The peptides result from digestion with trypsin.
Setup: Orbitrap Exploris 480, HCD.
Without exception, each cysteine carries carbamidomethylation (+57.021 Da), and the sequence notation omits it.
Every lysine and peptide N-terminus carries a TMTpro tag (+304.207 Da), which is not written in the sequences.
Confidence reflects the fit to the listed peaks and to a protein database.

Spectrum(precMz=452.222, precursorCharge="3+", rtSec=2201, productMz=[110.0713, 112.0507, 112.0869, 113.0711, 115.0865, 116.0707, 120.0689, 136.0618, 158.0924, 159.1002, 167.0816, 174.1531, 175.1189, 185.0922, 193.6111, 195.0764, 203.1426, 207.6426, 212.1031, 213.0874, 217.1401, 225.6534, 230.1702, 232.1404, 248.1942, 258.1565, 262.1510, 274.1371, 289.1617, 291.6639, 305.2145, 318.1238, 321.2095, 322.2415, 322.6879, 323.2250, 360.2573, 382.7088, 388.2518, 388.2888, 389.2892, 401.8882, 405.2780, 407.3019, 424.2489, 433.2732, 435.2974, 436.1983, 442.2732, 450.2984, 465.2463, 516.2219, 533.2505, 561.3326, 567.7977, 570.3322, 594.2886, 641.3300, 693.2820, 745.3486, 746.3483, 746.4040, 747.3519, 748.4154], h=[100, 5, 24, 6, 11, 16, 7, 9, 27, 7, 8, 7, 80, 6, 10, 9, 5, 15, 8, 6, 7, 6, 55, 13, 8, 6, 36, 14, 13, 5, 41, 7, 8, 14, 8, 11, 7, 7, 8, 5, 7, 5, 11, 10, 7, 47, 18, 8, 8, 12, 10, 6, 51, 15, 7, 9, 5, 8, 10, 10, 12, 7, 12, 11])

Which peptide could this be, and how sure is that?
* QQTCPTCR, 0.99

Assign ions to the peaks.
y(1) (175.1189), y(3) (436.1983), y(4) (533.2505), y(5) (693.2820), b(1) (433.2732), b(2) (561.3326), y(1)-NH3 (158.0924), y(2)-NH3 (318.1238), y(4)-NH3 (516.2219), a(1) (405.2780), immonium R-NH3 (112.0869), cleaved tag (305.2145)

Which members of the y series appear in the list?
y1, y3, y4 and y5.

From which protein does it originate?
E3 ubiquitin-protein ligase synoviolin (SYVN1, Q86TM6), residues 323 to 330.